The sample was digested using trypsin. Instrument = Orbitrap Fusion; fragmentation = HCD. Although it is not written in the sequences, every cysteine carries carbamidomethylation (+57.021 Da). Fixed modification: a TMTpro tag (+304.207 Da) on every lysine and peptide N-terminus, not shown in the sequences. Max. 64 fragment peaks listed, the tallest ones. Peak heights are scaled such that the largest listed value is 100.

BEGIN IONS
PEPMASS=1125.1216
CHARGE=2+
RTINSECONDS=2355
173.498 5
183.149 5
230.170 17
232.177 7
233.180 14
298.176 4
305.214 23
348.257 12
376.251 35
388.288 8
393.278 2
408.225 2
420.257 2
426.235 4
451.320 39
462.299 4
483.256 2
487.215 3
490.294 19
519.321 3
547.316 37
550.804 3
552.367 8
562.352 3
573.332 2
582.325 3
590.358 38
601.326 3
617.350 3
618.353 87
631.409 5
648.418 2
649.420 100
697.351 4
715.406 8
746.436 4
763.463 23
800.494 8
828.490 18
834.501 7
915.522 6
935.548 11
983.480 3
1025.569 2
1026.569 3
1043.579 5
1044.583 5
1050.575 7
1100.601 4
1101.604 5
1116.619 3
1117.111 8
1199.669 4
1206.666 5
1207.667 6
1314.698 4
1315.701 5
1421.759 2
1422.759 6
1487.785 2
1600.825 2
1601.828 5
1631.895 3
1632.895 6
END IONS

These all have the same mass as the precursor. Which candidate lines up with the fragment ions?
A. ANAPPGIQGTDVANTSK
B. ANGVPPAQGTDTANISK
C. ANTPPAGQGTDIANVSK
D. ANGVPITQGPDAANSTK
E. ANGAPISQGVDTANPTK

(E)
Count the b and y ions that match: 3 for A, 4 for B, 3 for C, 5 for D and 22 for E.

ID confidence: 99%
Peak annotations:
int(PIS)	298.176
cleaved tag	305.214
a1	348.257
b1	376.251
int(PISQ)	426.235
y1	451.320
a2	462.299
int(PISQG)	483.256
b2	490.294
a3	519.321
b3	547.316
y2	552.367
int(PISQGV)	582.325
a4	590.358
b4-NH3	601.326
b4	618.353
y3-H2O	631.409
y3	649.420
b5	715.406
y4-NH3	746.436
y4	763.463
a6	800.494
b6	828.490
y5	834.501
b7	915.522
y6	935.548
b8-H2O	1025.569
b8	1043.579
b8 iso1	1044.583
y7	1050.575
b9	1100.601
b9 iso1	1101.604
parent-NH3(2+)	1116.619
b10	1199.669
y9	1206.666
y9 iso1	1207.667
b11	1314.698
b11 iso1	1315.701
y11	1421.759
b14	1600.825
y13	1631.895